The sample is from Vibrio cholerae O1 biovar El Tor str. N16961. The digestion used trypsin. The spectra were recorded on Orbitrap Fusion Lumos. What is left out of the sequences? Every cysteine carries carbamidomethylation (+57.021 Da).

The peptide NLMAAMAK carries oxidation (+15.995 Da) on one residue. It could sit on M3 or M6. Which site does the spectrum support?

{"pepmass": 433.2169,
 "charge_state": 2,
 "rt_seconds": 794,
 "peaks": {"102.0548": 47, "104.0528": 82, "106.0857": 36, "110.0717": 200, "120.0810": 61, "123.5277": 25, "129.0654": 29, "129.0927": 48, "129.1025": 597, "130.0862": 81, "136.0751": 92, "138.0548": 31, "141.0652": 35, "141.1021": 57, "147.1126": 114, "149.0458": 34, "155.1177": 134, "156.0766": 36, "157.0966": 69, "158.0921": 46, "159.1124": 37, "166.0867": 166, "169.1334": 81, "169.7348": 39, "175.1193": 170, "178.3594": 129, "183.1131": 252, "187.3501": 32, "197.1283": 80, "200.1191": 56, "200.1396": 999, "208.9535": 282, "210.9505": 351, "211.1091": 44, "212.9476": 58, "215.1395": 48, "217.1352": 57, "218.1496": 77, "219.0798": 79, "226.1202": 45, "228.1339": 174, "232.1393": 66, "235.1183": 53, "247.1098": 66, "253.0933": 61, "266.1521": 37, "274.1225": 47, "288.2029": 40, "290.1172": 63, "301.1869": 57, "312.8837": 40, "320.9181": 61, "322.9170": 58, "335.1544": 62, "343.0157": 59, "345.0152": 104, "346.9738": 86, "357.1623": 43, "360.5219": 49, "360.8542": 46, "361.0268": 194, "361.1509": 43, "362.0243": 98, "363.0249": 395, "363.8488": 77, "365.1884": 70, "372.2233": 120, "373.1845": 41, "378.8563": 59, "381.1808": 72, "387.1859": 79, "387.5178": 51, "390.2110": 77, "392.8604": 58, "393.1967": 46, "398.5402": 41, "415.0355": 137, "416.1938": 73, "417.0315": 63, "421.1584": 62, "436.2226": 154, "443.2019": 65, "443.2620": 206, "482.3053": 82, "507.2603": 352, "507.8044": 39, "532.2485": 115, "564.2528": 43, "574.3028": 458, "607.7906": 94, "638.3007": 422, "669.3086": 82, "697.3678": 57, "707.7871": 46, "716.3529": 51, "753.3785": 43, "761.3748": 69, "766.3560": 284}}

Site = M6; peptide = NLMAAM(ox)AK. What is seen for y3 at 365.1884, y4 at 436.2226 and y5 at 507.2603 fits M6 and does not fit M3.

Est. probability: 99%
Annotated peaks: 147.1126 is y1, 218.1496 is y2, 365.1884 is y3, 436.2226 is y4, 507.2603 is y5, 638.3007 is y6, 228.1339 is b2, 129.1025 is y1-H2O, 130.0862 is y1-NH3, 301.1869 is y3-CH4SO, 372.2233 is y4-CH4SO, 443.2620 is y5-CH4SO, 574.3028 is y6-CH4SO, 211.1091 is b2-NH3, 200.1396 is a2, 274.1225 is internal MAA, 290.1172 is internal AAM(ox), 421.1584 is internal MAAM(ox), 104.0528 is imm M